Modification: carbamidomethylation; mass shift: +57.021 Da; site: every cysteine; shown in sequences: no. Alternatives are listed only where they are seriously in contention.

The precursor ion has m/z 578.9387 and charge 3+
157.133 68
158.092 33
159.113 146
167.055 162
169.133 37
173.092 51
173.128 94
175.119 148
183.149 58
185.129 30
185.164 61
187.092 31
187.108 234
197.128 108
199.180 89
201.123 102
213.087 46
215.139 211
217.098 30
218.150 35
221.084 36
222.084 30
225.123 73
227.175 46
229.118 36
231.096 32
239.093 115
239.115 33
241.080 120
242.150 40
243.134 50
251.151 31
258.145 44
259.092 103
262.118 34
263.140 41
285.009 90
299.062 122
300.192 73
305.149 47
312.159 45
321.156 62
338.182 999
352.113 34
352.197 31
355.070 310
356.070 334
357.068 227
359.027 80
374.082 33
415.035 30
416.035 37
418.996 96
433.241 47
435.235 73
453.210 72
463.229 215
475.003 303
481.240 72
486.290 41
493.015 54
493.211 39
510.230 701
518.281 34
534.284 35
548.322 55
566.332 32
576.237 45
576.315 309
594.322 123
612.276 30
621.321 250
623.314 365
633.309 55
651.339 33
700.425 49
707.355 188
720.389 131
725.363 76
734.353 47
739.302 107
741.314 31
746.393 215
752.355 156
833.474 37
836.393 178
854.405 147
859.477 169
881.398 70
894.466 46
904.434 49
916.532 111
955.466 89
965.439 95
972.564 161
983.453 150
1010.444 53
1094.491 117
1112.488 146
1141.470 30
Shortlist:
1) EITHLMEEELGDYR, 0.99
Modifications: none
Chemical formula: C74H115N19O27S
Theoretical neutral mass: 1733.7931 Da
Precursor error: +0.7 ppm
Explained intensity: 49%
Cleavages seen: 11 of 13
Protein: Type 2 topoisomerase subunit B (gyrB, O67137)
Species: Aquifex aeolicus
Observed mass: 1733.794 Da
Order not fixed by the main ion series: E1-I2, T3-H4
Ions assigned: 175.119: y_1+, 338.182: y_2+, 453.210: y_3+, 510.230: y_4+, 623.314: y_5+, 312.159: y_5++, 752.355: y_6+, 881.398: y_7+, 1010.444: y_8+, 1141.470: y_9+, 243.134: b_2+, 481.240: b_4+, 594.322: b_5+, 725.363: b_6+, 854.405: b_7+, 983.453: b_8+, 1112.488: b_9+, 158.092: y_1-NH3+, 321.156: y_2-NH3+, 734.353: y_6-H2O+, 225.123: b_2-H2O+, 463.229: b_4-H2O+, 576.315: b_5-H2O+, 707.355: b_6-H2O+, 836.393: b_7-H2O+, 965.439: b_8-H2O+, 1094.491: b_9-H2O+, 215.139: a_2+, 566.332: a_5+, 231.096: internal-EE-CO, 239.115: internal-TH, 241.080: internal-EE-H2O, 251.151: internal-HL, 259.092: internal-EE, 352.197: internal-ITH
Likely co-fragmented peptide: ALQELGYEIVSTGGTAK [z=3] - 185.129: b_2+, 218.150: y_2+, 433.241: y_5+, 534.284: y_6+, 621.321: y_7+, 720.389: y_8+, 833.474: y_9+

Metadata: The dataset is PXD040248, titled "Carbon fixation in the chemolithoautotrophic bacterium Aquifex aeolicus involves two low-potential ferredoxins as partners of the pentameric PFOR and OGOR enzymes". Sample from Aquifex aeolicus. Protease: trypsin. Acquisition: HCD on Q Exactive.